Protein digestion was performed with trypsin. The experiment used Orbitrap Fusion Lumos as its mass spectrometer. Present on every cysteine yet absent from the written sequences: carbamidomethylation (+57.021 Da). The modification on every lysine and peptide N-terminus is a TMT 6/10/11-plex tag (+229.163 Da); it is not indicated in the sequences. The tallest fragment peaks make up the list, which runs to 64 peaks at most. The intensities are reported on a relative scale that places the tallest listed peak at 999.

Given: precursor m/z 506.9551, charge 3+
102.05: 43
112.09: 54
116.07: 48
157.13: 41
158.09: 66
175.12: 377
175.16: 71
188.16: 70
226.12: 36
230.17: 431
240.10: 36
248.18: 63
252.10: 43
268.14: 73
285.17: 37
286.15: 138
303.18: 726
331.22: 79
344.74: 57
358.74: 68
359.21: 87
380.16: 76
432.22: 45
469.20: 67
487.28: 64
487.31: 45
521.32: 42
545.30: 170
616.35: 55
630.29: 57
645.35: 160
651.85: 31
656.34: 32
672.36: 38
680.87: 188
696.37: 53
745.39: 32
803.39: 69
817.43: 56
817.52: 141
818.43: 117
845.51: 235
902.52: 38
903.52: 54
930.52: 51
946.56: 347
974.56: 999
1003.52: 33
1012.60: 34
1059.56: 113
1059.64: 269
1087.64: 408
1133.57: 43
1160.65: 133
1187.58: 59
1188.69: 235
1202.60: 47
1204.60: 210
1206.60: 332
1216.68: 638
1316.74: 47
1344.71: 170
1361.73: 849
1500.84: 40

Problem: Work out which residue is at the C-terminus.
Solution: R = arginine.

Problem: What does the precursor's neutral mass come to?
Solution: By the relation M = (m/z − 1.00728) × 3, M is 1517.843 Da.

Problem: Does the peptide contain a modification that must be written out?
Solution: No, nothing to report.

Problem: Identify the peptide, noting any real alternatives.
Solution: EKEELEQR
ID confidence: almost certain

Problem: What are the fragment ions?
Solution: 102.05 is immonium E | 112.09 is immonium R-NH3 | 158.09 is y1-NH3+ | 175.12 is y1+ | 230.17 is intact tag | 285.17 is y2-H2O+ | 286.15 is y2-NH3+ | 303.18 is y2+ | 331.22 is a1+ | 358.74 is b2++ | 359.21 is b1+ | 432.22 is y3+ | 487.31 is int. KE | 545.30 is y4+ | 616.35 is int. KEE | 656.34 is y5-H2O+ | 803.39 is y6+ | 817.52 is a3+ | 845.51 is b3+ | 946.56 is a4+ | 974.56 is b4+ | 1059.64 is a5+ | 1087.64 is b5+ | 1160.65 is y7+ | 1188.69 is a6+ | 1216.68 is b6+